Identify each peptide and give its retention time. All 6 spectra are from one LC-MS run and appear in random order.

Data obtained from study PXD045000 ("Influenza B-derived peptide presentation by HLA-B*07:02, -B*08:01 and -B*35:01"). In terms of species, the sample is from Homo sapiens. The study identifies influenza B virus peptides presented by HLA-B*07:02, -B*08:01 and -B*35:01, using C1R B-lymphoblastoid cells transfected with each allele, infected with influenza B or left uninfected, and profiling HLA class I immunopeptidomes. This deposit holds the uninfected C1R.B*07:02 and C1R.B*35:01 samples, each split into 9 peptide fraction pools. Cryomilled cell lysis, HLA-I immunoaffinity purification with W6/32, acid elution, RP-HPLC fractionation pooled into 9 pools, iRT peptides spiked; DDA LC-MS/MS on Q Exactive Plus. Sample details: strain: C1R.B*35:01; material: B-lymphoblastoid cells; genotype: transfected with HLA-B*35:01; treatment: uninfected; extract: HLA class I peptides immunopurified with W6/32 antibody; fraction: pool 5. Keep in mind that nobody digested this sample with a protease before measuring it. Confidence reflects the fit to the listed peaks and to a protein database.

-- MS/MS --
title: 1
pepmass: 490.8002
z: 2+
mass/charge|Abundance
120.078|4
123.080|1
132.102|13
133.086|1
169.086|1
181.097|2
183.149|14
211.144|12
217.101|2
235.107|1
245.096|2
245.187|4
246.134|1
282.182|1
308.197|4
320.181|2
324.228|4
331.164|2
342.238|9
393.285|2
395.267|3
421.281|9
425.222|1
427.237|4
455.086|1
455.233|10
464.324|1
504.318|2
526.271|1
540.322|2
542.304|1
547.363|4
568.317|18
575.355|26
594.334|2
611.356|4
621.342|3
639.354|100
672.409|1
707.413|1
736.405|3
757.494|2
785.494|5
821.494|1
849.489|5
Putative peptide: M(ox)PPLLAPLL, 99%
Identified fragments:
132.102 → y1
245.187 → y2
342.238 → y3
245.096 → b2
455.233 → b4
568.317 → b5
639.354 → b6
736.405 → b7
849.489 → b8
324.228 → y3-H2O
395.267 → y4-H2O
181.097 → b2-CH4SO
504.318 → b5-CH4SO
575.355 → b6-CH4SO
621.342 → b6-H2O
672.409 → b7-CH4SO
785.494 → b8-CH4SO
217.101 → a2
427.237 → a4
540.322 → a5
611.356 → a6
821.494 → a8
183.149 → int PL-CO
211.144 → int PL
282.182 → int LAP
308.197 → int PPL
421.281 → int PPLL
Eluted at 76.1 min

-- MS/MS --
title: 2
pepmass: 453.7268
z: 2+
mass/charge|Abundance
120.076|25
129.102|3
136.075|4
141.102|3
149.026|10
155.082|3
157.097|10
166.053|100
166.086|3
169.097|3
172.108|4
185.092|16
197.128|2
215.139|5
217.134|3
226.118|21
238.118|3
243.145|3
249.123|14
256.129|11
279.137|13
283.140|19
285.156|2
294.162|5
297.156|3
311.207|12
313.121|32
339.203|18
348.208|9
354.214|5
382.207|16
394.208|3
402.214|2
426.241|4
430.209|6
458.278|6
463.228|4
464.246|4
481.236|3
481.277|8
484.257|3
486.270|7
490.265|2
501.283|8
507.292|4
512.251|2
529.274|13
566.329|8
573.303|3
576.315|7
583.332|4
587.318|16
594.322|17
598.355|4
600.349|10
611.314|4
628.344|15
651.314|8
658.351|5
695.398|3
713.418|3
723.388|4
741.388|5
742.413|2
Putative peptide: SPAPGALFM(ox), 99%
Identified fragments:
166.053 → y1
313.121 → y2
651.314 → y6
185.092 → b2
256.129 → b3
481.236 → b6
594.322 → b7
741.388 → b8
249.123 → y2-CH4SO
490.265 → y5-CH4SO
587.318 → y6-CH4SO
658.351 → y7-CH4SO
238.118 → b3-H2O
463.228 → b6-H2O
576.315 → b7-H2O
723.388 → b8-H2O
157.097 → a2
566.329 → a7
226.118 → int APG
297.156 → int APGA
339.203 → int PGAL
394.208 → int PAPGA
486.270 → int PGALF
507.292 → int PAPGAL
Eluted at 54.3 min

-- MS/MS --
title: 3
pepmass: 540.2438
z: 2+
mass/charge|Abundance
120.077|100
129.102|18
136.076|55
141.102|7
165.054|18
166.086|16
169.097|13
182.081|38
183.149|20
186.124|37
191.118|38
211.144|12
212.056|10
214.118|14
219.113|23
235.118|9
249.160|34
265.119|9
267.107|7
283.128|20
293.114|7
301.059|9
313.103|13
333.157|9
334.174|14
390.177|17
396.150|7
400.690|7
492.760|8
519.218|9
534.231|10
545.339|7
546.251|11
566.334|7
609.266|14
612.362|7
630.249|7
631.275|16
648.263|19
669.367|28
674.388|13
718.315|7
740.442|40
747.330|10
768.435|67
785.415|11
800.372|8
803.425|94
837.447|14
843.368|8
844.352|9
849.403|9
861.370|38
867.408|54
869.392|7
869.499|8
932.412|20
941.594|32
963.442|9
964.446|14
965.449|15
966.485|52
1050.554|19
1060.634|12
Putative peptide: FANVEEHSF, 99%
Identified fragments:
166.086 → y1
390.177 → y3
519.218 → y4
648.263 → y5
747.330 → y6
861.370 → y7
932.412 → y8
219.113 → b2
333.157 → b3
630.249 → y5-H2O
843.368 → y7-H2O
844.352 → y7-NH3
191.118 → a2
Eluted at 38.5 min

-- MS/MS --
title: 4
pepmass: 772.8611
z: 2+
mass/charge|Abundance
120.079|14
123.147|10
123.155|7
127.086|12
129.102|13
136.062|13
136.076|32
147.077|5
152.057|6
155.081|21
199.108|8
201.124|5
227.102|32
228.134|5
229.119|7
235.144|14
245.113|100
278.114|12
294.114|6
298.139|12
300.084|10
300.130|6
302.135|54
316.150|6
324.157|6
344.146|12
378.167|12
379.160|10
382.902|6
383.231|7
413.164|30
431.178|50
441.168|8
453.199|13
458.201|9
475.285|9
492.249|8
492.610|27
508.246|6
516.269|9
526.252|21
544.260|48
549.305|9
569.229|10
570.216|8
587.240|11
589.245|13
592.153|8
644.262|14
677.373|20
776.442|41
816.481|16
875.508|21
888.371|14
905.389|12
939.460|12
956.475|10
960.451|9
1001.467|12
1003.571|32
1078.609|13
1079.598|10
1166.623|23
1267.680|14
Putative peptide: IDDSLIGGNASAEGPE, 99%
Identified fragments:
245.113 → y2
302.135 → y3
589.245 → y6
888.371 → y10
1001.467 → y11
229.119 → b2
344.146 → b3
431.178 → b4
544.260 → b5
956.475 → b10
227.102 → y2-H2O
413.164 → b4-H2O
526.252 → b5-H2O
201.124 → a2
316.150 → a3
516.269 → a5
127.086 → int GP-CO
155.081 → int GP
228.134 → int IGG
300.130 → int GGNA
Eluted at 55.0 min

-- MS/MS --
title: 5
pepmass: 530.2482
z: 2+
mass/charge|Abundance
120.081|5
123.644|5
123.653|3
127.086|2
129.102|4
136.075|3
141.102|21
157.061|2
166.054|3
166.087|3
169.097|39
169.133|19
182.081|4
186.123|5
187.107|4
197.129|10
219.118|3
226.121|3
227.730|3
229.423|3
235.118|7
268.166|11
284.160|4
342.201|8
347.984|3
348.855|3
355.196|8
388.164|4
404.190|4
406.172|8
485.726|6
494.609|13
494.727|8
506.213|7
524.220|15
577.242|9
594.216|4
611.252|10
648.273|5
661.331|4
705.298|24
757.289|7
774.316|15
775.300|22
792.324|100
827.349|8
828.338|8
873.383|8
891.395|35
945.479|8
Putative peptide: APVSGAGNHSY, 99%
Identified fragments:
182.081 → y1
406.172 → y3
577.242 → y5
648.273 → y6
705.298 → y7
792.324 → y8
891.395 → y9
494.727 → y10++
169.097 → b2
268.166 → b3
355.196 → b4
388.164 → y3-H2O
774.316 → y8-H2O
775.300 → y8-NH3
873.383 → y9-H2O
485.726 → y10-H2O++
141.102 → a2
169.133 → int PV-CO
187.107 → int VS
197.129 → int PV
284.160 → int PVS
136.075 → Imm-Y
Eluted at 22.0 min

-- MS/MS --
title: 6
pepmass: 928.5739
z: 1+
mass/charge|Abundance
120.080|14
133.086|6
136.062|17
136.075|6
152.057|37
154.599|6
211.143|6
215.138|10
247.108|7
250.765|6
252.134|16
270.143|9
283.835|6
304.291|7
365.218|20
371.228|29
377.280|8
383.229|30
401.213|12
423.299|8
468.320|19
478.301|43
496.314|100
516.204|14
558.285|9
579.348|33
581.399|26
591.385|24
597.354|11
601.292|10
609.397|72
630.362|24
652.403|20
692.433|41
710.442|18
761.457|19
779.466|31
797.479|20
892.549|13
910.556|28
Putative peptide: LPATILTSL, 98%
Identified fragments:
211.143 → b2
383.229 → b4
496.314 → b5
609.397 → b6
710.442 → b7
797.479 → b8
365.218 → b4-H2O
478.301 → b5-H2O
591.385 → b6-H2O
692.433 → b7-H2O
779.466 → b8-H2O
468.320 → a5
581.399 → a6
910.556 → parent-H2O
215.138 → int TI
252.134 → int PAT-H2O
270.143 → int PAT
Eluted at 73.7 min